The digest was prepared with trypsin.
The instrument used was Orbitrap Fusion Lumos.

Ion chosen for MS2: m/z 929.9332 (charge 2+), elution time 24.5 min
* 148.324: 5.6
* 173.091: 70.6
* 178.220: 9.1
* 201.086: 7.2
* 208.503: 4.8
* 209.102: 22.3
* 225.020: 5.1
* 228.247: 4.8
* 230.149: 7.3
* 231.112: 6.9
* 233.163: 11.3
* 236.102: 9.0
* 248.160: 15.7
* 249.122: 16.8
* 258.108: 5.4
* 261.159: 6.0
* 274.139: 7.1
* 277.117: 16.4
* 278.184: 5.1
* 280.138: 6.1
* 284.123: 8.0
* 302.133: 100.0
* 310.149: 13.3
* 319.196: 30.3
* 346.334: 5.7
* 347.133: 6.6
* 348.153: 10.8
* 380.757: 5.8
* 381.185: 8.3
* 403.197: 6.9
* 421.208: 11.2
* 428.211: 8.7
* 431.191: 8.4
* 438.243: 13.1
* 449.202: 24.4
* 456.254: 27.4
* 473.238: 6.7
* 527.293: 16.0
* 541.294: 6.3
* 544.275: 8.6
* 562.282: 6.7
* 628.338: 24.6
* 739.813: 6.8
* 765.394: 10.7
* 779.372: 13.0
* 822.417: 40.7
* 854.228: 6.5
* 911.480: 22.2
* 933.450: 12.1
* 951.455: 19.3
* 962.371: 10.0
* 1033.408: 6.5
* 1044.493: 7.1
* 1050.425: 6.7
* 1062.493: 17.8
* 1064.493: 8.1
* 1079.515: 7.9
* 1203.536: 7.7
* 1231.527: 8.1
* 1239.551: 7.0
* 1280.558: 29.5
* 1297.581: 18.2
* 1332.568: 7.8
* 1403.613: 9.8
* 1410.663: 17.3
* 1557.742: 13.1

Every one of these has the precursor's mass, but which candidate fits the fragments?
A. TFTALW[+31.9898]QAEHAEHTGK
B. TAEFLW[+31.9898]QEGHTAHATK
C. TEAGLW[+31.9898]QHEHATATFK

Answer B: TAEFLW[+31.9898]QEGHTAHATK.

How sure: 0.90
Ions assigned: {"y2": 248.160, "y3": 319.196, "y4": 456.254, "y5": 527.293, "y6": 628.338, "y7": 765.394, "y8": 822.417, "y9": 951.455, "y10": 1079.515, "y11": 1297.581, "y12": 1410.663, "y13": 1557.742, "y13++": 779.372, "b2": 173.091, "b3": 302.133, "b4": 449.202, "b5": 562.282, "b10": 1231.527, "b11": 1332.568, "b12": 1403.613, "y2-H2O": 230.149, "y4-H2O": 438.243, "y8-NH3++": 403.197, "y9-H2O": 933.450, "y10-NH3": 1062.493, "y11-NH3": 1280.558, "b3-H2O": 284.123, "b4-H2O": 431.191, "b5-H2O": 544.275, "a3": 274.139, "a4": 421.208, "a10": 1203.536, "int(AE)": 201.086, "int(AH)": 209.102, "int(FL-CO)": 233.163, "int(EF-CO)": 249.122, "int(QE)": 258.108, "int(FL)": 261.159, "int(EF)": 277.117, "int(AHA)": 280.138, "int(HTA)": 310.149, "int(W[+31.9898]Q)": 347.133, "int(AEF)": 348.153, "int(TAHA)": 381.185}